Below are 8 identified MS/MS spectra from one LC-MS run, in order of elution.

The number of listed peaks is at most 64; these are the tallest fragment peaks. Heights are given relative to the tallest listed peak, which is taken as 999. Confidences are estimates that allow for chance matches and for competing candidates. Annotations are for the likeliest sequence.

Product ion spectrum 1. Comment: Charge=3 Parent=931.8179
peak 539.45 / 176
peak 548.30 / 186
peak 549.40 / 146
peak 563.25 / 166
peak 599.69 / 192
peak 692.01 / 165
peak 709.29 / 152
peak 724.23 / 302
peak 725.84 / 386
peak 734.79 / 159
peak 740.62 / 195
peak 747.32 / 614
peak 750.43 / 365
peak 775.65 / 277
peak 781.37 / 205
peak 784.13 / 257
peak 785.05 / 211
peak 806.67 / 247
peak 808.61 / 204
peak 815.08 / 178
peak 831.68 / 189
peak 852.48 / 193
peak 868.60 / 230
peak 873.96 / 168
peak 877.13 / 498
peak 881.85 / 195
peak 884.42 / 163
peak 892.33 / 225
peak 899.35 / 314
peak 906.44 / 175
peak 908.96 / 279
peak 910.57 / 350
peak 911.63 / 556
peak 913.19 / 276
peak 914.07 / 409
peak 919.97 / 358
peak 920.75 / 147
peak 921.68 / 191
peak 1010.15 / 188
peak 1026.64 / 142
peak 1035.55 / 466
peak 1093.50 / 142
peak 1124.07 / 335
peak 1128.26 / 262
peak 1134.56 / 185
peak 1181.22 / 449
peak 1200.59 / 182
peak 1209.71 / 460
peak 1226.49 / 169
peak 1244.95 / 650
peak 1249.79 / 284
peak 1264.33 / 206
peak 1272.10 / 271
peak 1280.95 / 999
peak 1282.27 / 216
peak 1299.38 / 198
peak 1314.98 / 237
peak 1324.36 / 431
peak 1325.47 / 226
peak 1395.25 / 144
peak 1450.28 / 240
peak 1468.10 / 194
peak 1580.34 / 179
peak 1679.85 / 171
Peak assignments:
mz,ion
1280.95,b26++
1244.95,b25++
747.32,b15-H2O++
877.13,y18++
1035.55,b21++
1209.71,b24++
1181.22,y12
1324.36,b27++
1124.07,y11
724.23,y7
908.96,y9
1128.26,b23++
784.13,y16++
806.67,b16++
1314.98,b27-H2O++
892.33,b18++
1282.27,y13
1264.33,y13-H2O
1010.15,y10
1226.49,b12
692.01,b14++
734.79,y15++
Proposed peptides:
1) QRAGSIINISSVVGETGNTGQANYAASK | 99%
Mass error: +9.5 ppm; Matched intensity: 45%; Source protein: 3-oxoacyl-[acyl-carrier-protein] reductase (C8U37_10975, A0A2T5IKF3); Protein positions: 130-157

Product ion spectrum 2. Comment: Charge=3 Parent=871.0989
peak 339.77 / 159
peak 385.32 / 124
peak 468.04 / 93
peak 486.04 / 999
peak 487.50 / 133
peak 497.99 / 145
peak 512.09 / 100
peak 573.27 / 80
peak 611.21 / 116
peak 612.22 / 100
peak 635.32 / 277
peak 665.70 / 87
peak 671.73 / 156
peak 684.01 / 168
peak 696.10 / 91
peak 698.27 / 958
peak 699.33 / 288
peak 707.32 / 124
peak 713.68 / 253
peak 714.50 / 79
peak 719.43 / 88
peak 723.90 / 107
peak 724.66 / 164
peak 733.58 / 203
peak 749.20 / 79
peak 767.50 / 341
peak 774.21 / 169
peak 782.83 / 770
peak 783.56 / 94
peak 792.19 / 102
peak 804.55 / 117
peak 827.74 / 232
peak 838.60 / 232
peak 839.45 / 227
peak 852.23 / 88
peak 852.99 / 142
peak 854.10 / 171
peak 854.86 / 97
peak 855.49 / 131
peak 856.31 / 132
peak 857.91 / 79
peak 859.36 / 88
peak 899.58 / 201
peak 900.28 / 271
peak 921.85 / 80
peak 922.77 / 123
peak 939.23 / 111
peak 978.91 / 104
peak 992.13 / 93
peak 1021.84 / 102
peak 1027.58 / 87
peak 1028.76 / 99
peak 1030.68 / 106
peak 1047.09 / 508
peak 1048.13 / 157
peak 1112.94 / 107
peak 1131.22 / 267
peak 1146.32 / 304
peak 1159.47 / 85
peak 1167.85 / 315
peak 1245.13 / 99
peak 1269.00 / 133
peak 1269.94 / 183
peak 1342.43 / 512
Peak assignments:
mz,ion
782.83,b13++
1342.43,y12
1047.09,y9
767.50,b6 or b20-H2O+++
1146.32,y10
635.32,b10++
900.28,y8
1131.22,b19++
733.58,b12++
684.01,b11++
671.73,y12++
856.31,b14++
385.32,y7++
922.77,y16++
1159.47,b20++
921.85,b15++
749.20,b6-H2O
Proposed peptides:
1) MKQEIHPNYQPVVFMDTTTGFK | 99%
Mass error: +5.3 ppm; Matched intensity: 35%; Source protein: Large ribosomal subunit protein bL31B (rpmE2, A0A2T5IF26); Protein positions: 1-22

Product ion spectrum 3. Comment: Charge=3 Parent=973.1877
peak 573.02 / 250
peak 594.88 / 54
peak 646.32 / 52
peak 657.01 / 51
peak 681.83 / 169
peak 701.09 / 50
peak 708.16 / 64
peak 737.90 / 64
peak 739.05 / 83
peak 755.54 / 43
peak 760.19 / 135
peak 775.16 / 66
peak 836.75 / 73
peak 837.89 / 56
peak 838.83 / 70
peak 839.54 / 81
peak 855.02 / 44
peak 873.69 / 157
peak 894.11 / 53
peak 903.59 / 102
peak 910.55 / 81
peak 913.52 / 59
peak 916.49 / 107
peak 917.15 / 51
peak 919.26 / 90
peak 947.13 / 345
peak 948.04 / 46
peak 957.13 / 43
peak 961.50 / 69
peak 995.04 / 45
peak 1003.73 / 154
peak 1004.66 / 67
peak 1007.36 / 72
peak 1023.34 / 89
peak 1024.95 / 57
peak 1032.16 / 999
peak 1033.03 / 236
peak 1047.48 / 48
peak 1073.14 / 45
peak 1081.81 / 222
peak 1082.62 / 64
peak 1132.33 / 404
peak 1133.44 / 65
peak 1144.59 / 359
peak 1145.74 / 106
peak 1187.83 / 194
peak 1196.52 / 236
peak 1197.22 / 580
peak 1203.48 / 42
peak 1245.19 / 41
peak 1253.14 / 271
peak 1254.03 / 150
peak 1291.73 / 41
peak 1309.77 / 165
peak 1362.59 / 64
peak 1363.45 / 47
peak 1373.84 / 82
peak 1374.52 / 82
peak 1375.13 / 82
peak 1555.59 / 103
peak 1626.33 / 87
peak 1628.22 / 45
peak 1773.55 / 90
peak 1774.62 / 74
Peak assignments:
mz,ion
1032.16,y20++
1132.33,y22++
1144.59,y11
947.13,y18++
1253.14,y24++
573.02,y11++
1196.52,y23++
1081.81,y21++
681.83,y13++
1309.77,y25++
1003.73,y19++
760.19,y7
916.49,y26+++
1145.74,y11 M+1
1555.59,b15
903.59,y17++
1773.55,b17
739.05,y14++
1374.52,y26++
1774.62,b17 M+1
1007.36,b10-H2O
838.83,y16++
1362.59,y13
646.32,y12++
1047.48,y10
1363.45,y13 M+1
Proposed peptides:
1) AVELLETVGLSEKADAFPSSLSGGQKQR | 99%
Mass error: +7.5 ppm; Matched intensity: 59%; Source protein: Amino acid ABC transporter ATP-binding protein (PAAT family) (C8U37_12314, A0A2T5IBQ3); Protein positions: 121-148

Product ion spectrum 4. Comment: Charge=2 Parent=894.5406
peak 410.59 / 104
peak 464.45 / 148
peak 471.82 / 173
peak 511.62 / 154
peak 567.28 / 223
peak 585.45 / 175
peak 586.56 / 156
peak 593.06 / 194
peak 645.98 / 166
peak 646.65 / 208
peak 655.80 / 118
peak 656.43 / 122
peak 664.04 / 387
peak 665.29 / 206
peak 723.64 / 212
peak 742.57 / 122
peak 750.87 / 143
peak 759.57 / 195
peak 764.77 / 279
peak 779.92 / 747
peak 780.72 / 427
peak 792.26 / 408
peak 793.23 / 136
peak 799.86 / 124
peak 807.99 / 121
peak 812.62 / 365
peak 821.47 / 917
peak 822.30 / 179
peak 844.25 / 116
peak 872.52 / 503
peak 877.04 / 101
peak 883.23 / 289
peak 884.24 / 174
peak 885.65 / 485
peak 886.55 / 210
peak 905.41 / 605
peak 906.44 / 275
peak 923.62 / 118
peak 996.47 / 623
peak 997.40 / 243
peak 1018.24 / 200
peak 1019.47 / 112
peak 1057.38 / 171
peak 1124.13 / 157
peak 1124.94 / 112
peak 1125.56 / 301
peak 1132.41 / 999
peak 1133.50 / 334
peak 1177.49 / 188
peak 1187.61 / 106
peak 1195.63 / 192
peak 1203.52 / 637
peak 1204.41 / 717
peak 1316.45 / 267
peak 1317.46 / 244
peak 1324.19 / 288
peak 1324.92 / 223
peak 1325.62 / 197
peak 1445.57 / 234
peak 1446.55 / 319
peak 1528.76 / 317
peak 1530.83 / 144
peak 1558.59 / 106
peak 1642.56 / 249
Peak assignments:
mz,ion
1132.41,y10
821.47,b15++
779.92,y14++
1203.52,y11
996.47,b9
905.41,y8
885.65,prec-H2O++
792.26,y7
664.04,y6
1133.50,y10 M+1
1528.76,b14
883.23,b8
764.77,b14++
906.44,y8 M+1
1316.45,y12
1317.46,y12 M+1
997.40,b9 M+1
1445.57,y13
567.28,b5-H2O or y10++
1018.24,y9
593.06,y5
1195.63,b11
1177.49,b11-H2O
884.24,b8 M+1
793.23,y7 M+1
656.43,b6
1558.59,y14
Proposed peptides:
1) TKLEIANILKAEGFIK | 99%
Mass error: +6.1 ppm; Matched intensity: 56%; Source protein: Small ribosomal subunit protein uS8 (rpsH, A0A2T5IPA9); Protein positions: 32-47

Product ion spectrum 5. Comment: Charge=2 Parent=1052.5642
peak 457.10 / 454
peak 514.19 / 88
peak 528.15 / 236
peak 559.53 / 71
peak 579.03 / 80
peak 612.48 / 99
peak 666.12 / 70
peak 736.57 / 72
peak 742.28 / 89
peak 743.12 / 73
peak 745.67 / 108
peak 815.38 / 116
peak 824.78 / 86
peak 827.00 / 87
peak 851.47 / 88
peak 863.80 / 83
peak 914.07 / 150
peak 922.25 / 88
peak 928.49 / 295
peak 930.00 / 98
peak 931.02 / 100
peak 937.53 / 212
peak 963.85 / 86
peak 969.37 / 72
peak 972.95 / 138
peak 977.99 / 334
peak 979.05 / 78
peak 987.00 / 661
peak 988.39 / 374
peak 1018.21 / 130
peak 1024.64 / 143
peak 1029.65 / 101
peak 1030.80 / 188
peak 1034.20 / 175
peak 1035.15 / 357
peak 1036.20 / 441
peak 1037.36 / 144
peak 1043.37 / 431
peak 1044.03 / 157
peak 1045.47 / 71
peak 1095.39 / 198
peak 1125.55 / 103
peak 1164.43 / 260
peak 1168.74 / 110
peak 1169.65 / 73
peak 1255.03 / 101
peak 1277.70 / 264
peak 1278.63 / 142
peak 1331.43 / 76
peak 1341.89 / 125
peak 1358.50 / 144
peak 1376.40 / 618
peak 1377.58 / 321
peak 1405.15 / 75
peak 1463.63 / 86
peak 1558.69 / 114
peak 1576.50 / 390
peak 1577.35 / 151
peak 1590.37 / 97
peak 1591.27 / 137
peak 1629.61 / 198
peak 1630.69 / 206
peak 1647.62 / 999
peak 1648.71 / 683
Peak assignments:
mz,ion
1647.62,b14
1648.71,b14 M+1
987.00,b17++
1376.40,b11
457.10,y4
1036.20,b8
1043.37,prec-H2O++
1576.50,b13
988.39,y17++
1377.58,b11 M+1
1277.70,b10
1164.43,b9
528.15,y5
937.53,b16++
1629.61,b14-H2O
1577.35,b13 M+1
1037.36,b8 M+1
1358.50,b11-H2O
1278.63,b10 M+1
1018.21,b8-H2O
1558.69,b13-H2O
742.28,b6
514.19,b4
1463.63,b12
Proposed peptides:
1) ELRDNNYMKIVSLAPEVL | 99%
Mass error: +5.0 ppm; Matched intensity: 61%; Source protein: Large ribosomal subunit protein uL14 (rplN, A0A2T5IP84); Protein positions: 105-122

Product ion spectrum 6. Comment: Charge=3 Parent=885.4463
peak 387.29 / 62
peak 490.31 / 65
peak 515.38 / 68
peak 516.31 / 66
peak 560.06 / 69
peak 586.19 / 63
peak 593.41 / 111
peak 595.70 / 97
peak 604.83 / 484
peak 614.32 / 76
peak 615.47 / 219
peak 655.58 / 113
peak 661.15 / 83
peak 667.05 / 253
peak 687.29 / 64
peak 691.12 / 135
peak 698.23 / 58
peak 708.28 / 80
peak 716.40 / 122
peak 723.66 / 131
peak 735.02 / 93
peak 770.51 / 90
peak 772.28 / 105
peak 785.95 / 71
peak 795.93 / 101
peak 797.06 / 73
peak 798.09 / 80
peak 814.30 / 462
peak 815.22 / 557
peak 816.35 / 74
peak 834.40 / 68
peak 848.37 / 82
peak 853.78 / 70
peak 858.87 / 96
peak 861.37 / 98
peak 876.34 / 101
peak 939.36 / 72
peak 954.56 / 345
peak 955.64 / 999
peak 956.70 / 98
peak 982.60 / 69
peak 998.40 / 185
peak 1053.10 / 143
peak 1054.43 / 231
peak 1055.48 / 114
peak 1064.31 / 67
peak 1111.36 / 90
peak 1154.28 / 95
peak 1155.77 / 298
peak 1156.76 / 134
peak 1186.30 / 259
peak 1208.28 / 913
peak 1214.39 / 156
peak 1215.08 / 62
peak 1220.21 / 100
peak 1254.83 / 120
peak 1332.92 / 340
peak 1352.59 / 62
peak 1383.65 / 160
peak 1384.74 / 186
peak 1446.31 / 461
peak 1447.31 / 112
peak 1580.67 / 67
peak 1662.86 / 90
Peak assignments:
mz,ion
1208.28,y11
604.83,y11++
1446.31,b13
1186.30,b11
667.05,b12++
998.40,y9 or b9-H2O
1214.39,y22++
1053.10,b19++
691.12,b6
723.66,b13++
1254.83,b23++
1447.31,b13 M+1
772.28,b14++
735.02,y13++
1111.36,y10
770.51,y14++
661.15,y12++
848.37,b16-H2O++
982.60,y18++
1064.31,y19++
Proposed peptides:
1) LIGEDYPIDVAFLPIGDNYTM[Oxidation]GPK | 90%
Mass error: +7.0 ppm; Matched intensity: 38%; Source protein: UPF0173 metal-dependent hydrolase C8U37_1333 (C8U37_1333, A0A2T5I803); Protein positions: 151-174

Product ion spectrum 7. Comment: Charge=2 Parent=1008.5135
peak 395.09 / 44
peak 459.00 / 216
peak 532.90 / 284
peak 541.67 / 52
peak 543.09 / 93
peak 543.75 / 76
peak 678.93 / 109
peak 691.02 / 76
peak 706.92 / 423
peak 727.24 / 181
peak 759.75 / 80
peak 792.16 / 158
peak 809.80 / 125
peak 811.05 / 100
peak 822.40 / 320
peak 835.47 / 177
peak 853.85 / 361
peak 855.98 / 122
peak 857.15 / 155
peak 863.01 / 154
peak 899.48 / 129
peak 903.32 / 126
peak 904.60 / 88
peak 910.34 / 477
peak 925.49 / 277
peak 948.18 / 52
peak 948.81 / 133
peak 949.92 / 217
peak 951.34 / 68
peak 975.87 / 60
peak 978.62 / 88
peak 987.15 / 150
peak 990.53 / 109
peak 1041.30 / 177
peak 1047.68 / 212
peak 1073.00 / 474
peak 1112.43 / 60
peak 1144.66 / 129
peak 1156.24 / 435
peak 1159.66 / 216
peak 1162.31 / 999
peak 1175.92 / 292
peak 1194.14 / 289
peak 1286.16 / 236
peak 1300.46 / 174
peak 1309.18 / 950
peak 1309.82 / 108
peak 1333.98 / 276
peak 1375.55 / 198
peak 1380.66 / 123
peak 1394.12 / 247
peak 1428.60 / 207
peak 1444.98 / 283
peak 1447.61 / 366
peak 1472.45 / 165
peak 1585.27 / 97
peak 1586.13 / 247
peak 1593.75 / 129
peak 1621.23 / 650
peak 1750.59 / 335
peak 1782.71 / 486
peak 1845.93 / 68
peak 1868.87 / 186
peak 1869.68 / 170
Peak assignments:
mz,ion
1162.31,y12
1309.18,y13
706.92,b6
1750.59,b17-H2O
822.40,y8
1194.14,b11
532.90,y11++ or y5-H2O
1472.45,y14
678.93,a6
951.34,b8
395.09,y3
Proposed peptides:
1) DMALLYFPDGATVAGVFTK | 90%
Mass error: +2.5 ppm; Matched intensity: 28%; Source protein: Arginine biosynthesis bifunctional protein ArgJ (argJ, A0A2T5IIL9); Protein positions: 31-49

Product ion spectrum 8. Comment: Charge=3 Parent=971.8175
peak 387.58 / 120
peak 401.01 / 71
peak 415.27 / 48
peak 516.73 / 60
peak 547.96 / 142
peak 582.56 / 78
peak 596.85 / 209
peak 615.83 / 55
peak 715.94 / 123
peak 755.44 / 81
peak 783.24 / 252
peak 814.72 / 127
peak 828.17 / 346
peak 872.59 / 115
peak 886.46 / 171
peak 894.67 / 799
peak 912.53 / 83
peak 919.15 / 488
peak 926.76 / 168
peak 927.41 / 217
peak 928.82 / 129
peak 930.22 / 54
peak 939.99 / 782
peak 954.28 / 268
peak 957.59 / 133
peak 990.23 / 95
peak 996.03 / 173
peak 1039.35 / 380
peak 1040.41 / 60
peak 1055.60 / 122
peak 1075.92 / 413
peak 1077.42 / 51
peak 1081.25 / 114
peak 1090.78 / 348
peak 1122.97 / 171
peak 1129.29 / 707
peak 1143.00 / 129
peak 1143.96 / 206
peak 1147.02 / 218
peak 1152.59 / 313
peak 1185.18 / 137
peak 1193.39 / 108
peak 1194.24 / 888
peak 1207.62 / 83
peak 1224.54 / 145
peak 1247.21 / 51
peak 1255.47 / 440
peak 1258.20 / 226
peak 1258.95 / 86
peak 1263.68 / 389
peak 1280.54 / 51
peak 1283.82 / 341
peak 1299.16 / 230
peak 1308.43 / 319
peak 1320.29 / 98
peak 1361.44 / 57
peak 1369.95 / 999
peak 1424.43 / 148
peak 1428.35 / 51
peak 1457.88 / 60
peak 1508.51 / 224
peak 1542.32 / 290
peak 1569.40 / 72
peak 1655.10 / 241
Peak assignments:
mz,ion
1369.95,b25++
1129.29,y10
919.15,b17-H2O++
1263.68,b23++
1090.78,y19++
828.17,b15++
1542.32,b14
1299.16,b12
1258.20,y11
1143.00,b21++
928.82,y16++
715.94,b7-NH3
872.59,y15++
1320.29,b24++
415.27,b8++
Proposed peptides:
1) GFDIGNEPNLIEENIEADENALEIVR | 90%
Mass error: +9.2 ppm; Matched intensity: 33%; Source protein: Ribosome hibernation promoting factor (hpf, A0A2T5IMJ6); Protein positions: 107-132

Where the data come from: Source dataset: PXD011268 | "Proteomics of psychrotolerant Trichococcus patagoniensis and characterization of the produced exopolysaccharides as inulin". The sample was prepared from Trichococcus patagoniensis. Experimental condition: strain: DSM 18806T; material: cells; treatment: growth at 0 °C; extract: French press lysate, in-gel tryptic digest; fraction: gel slice d. Proteins were proteolysed with trypsin. MS/MS on LTQ Orbitrap, fragmentation by CID. Fragments were measured at unit resolution, so match them within 0.5 m/z.